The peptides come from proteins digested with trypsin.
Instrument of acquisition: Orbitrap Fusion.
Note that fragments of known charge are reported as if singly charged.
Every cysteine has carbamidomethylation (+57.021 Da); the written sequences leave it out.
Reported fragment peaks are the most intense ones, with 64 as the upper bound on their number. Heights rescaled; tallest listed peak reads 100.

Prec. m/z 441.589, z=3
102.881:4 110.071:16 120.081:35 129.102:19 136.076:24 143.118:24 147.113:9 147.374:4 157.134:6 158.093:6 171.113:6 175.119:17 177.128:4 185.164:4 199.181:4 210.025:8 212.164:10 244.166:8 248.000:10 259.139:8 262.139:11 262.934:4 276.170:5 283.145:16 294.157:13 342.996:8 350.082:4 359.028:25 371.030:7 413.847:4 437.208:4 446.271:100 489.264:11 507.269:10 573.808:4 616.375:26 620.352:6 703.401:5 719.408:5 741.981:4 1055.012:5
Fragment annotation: y1 +R at 175.12 | y2 +T at 276.17 | y4 +GL at 446.27 | y6 +GI at 616.38 | y7 +S at 703.40 | b3 +GVH at 294.16 | b5 +VN at 507.27 | b6 +L at 620.35 | y1-NH3 at 158.09 | y2-NH3 at 259.14 | b5-H2O at 489.26 | a2 at 129.10 | internal GI-CO at 143.12 | internal GI at 171.11 | imm H at 110.07
Top hit: GVHVNLSGIGLTR - 0.99
Mods: none
Formula: C57H99N19O17
Theoretical neutral mass: 1321.7466 Da
Intensity explained: 54%
Bonds covered: 7 of 12
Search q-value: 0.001
Measured neutral mass: 1321.745 Da